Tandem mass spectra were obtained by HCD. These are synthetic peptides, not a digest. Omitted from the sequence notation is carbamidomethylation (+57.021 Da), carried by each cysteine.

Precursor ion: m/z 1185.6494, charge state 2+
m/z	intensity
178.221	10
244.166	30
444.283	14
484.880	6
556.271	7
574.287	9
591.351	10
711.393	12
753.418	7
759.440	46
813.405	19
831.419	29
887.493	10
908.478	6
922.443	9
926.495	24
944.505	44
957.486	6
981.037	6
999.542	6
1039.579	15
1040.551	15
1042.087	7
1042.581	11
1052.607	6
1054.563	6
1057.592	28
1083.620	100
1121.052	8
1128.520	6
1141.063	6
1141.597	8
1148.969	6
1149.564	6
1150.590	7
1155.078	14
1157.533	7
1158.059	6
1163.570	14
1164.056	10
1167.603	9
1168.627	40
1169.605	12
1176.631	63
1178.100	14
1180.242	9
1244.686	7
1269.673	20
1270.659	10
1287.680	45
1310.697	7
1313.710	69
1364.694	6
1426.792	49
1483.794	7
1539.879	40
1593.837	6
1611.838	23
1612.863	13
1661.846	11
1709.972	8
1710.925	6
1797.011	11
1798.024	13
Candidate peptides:
- TSVSQASGLLLETPVQPAFSLPK (0.99)
Mods: none
Calculated mass: 2369.2842 Da
Mass error: +0.0 ppm
Order not fixed by the main ion series: T1-V3, S4-A6, G8-L9, E12-T13, P14-V15, P17-A18, S20-L21, P22-K23
Marked peaks: 244.166 y2, 444.283 y4, 556.271 b6-H2O, 574.287 b6, 591.351 y5, 759.440 y7, 813.405 b9-H2O, 831.419 b9, 887.493 y8, 926.495 b10-H2O, 944.505 b10, 1039.579 b11-H2O, 1040.551 b11-NH3, 1042.087 y20²⁺, 1042.581 y20²⁺ iso1, 1057.592 b11, 1083.620 y10, 1168.627 b12-H2O, 1169.605 b12-NH3, 1176.631 precursor-H2O²⁺, 1269.673 b13-H2O, 1270.659 b13-NH3, 1287.680 b13, 1313.710 y12, 1426.792 y13, 1483.794 b15, 1539.879 y14, 1593.837 b16-H2O, 1611.838 b16, 1709.972 y16, 1797.011 y17, 1798.024 y17 iso1